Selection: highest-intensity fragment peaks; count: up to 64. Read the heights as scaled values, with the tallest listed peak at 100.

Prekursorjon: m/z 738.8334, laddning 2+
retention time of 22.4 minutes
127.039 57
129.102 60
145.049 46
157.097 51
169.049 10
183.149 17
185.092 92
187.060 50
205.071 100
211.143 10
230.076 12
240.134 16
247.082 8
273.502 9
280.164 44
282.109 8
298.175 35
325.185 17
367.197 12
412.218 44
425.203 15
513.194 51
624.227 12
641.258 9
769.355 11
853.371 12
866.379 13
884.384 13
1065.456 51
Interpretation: SPLNPDANDQKDY, 0.90
Elemental formula: C62H93N17O25 | Monoisotopic mass: 1475.6529 Da | Mass error: -0.4 ppm | Bonds covered: 5 of 12 | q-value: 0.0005 | Protein: Extracellular protein, putative (AFUA_6G10930, Q4WM72) | Peptide ends: one end was not made by the enzyme | Residues the ladder does not order: S1-P2, P5-D6, A7-Q10, K11-Y13
Identified fragments:
y3	425.203
y7	853.371
y9	1065.456
b2	185.092
b3	298.175
b4	412.218
b3-H2O	280.164
a2	157.097
PLN internal	325.185
PDAND internal	513.194

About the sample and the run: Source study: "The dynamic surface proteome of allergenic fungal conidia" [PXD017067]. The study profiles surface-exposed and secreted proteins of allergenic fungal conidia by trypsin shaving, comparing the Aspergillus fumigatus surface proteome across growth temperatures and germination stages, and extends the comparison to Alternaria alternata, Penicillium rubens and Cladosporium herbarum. Sample conditions: material: resting conidia. enzyme=trypsin. Measured on Q Exactive.